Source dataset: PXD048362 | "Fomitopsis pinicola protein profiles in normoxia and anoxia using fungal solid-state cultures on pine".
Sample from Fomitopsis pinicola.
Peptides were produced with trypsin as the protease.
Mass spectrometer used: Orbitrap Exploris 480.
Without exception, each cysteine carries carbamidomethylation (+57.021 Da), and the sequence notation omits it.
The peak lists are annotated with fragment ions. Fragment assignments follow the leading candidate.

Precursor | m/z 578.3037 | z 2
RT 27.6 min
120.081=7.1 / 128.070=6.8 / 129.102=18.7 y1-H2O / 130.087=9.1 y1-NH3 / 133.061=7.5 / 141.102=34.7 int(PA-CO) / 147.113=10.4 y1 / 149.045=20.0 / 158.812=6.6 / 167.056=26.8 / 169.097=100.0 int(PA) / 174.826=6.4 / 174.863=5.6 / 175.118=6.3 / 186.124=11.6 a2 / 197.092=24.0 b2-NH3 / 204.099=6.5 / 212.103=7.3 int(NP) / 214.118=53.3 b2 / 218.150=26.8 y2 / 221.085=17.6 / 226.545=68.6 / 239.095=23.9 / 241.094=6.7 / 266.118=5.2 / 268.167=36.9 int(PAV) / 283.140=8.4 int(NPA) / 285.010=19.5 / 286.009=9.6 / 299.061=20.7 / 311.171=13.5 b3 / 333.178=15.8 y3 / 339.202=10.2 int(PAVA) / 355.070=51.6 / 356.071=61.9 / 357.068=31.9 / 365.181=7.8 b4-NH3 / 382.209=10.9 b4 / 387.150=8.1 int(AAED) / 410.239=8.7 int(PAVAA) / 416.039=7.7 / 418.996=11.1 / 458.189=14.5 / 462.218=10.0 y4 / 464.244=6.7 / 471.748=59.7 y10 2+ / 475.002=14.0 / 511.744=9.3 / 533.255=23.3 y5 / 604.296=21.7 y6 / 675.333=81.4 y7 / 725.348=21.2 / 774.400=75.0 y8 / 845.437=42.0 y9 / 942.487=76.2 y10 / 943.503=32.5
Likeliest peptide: VNPAVAAAEDAK, probability 0.99
PTMs: none | Formula: C49H82N14O18 | Mass error: -0.3 ppm | Matched intensity: 60% | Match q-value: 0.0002 | Precursor neutral mass: 1154.593 Da | Stretches of unproven order: V1-N2